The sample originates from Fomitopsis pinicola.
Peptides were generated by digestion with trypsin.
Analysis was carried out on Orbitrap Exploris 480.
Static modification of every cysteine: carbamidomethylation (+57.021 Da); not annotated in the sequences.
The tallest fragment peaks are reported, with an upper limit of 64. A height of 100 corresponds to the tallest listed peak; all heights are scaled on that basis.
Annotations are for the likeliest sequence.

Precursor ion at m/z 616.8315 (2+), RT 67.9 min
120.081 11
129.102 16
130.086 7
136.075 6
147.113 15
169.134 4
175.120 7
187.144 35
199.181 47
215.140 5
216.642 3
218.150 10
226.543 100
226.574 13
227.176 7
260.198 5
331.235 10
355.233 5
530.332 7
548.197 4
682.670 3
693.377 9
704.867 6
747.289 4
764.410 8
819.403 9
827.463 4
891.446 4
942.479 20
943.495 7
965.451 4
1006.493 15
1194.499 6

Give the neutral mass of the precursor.
Computed: 1231.648 Da. Method: (m/z − 1.00728) × 2.

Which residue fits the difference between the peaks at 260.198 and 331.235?
Observed 71.037, residue mass 71.037, matched to alanine (A).

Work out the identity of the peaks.
ion	m/z
y1 +K	147.11
y2 +I	260.20
y3 +A	331.24
y5 +AQ	530.33
y9	1006.49
b2 +LI	227.18
y1-H2O	129.10
y1-NH3	130.09
y8-CH4SO	827.46
a2	199.18

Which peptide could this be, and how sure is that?
LIDDM(ox)VAQAIK, 0.99

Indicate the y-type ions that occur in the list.
y1, y2, y3, y5 and y9.

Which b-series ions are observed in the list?
b2.

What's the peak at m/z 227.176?
m/z 227.176 represents b2, namely the first 2 residues (LI), charge 1+.

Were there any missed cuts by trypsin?
No missed sites.